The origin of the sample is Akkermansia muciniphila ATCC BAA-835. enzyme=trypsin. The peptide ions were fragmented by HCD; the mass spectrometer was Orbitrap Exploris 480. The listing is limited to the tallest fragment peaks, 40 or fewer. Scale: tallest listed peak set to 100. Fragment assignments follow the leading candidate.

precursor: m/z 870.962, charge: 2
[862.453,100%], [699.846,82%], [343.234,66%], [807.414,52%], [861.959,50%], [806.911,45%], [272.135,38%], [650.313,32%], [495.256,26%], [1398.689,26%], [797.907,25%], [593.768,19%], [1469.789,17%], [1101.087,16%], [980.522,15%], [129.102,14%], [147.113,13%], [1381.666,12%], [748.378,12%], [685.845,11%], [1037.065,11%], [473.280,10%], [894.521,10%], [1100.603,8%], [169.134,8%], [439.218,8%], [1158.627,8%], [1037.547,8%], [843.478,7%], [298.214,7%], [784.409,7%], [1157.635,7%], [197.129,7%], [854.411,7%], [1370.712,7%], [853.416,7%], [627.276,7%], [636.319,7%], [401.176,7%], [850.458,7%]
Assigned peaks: y1-H2O 129.102 | y1 147.113 | internal VP-CO 169.134 | internal VP 197.129 | b2 272.135 | y3 343.234 | b3 401.176 | b9++ 593.768 | b10++ 650.313 | b11++ 699.846 | b12++ 748.378 | b13++ 797.907 | prec-H2O++ 861.959 | prec-NH3++ 862.453 | b11-NH3 1381.666 | b11 1398.689 | y12 1469.789
Proposed sequence: RDERELEEELVPVK, 99%
Mods: none
Calculated monoisotopic mass: 1739.9054 Da
Matched intensity: 64%
Cleavages seen: 7 of 13
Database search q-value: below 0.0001
From protein: Tubulin/FtsZ GTPase (Amuc_0152, B2ULV2)
Observed mass: 1739.909 Da